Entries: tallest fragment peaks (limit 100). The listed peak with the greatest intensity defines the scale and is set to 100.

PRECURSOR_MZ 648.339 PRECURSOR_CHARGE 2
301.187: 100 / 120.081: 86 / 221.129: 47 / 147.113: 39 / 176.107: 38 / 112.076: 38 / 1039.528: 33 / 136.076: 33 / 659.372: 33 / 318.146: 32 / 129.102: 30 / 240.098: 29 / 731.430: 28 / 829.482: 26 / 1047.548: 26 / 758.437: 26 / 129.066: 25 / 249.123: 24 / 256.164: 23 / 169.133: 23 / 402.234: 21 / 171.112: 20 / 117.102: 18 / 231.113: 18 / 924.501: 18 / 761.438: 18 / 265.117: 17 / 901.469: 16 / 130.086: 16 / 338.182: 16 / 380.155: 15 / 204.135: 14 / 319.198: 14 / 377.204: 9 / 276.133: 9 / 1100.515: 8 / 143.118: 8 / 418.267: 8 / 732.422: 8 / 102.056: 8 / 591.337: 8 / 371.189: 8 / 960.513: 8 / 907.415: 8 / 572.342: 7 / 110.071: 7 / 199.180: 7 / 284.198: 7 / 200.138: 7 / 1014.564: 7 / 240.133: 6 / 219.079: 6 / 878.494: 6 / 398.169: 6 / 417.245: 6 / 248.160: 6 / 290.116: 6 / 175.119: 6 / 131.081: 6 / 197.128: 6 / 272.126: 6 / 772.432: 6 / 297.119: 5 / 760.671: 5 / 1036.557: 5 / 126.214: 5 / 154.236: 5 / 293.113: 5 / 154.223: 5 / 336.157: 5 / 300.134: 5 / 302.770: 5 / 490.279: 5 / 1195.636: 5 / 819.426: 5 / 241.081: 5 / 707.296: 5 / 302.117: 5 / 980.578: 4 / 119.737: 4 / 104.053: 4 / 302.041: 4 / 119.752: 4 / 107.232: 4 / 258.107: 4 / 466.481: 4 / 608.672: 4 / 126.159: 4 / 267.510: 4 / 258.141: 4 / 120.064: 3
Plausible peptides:
1) FTSMAVSGLTPGK [confident]
Calculated mass: 1294.6591 Da; Bonds covered: 10 of 12; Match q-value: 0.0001; Measured neutral mass: 1294.663 Da; Order taken from the database: F1-T2, G8-L9
Fragment ions:
imm. M	104.053
imm. F	120.081
y(1)-H2O	129.102
y(1)-NH3	130.086
internal AV-CO	143.118
y(1)	147.113
internal AV	171.112
y(2)	204.135
internal SM	219.079
a(2)	221.129
b(2)-H2O	231.113
b(2)	249.123
internal SMA	290.116
y(3)	301.187
b(3)-H2O	318.146
b(3)	336.157
y(4)	402.234
y(6)	572.342
y(7)	659.372
y(8)	758.437
y(9)	829.482
y(10)	960.513
y(11)	1047.548
Probably co-isolated: EQGTFALEVATK, charge 2, m/z 647.34; its peaks: y(2) 248.160, b(2) 258.107, y(3) 319.198, y(4) 418.267, y(7) 731.430, y(8) 878.494

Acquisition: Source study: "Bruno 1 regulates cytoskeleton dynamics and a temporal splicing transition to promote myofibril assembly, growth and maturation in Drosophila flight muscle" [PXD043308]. Sample source (organism): Drosophila melanogaster. Conditions of this sample: material: flight muscle. enzyme=trypsin. The peptide ions were fragmented by HCD; the mass spectrometer was Q Exactive HF.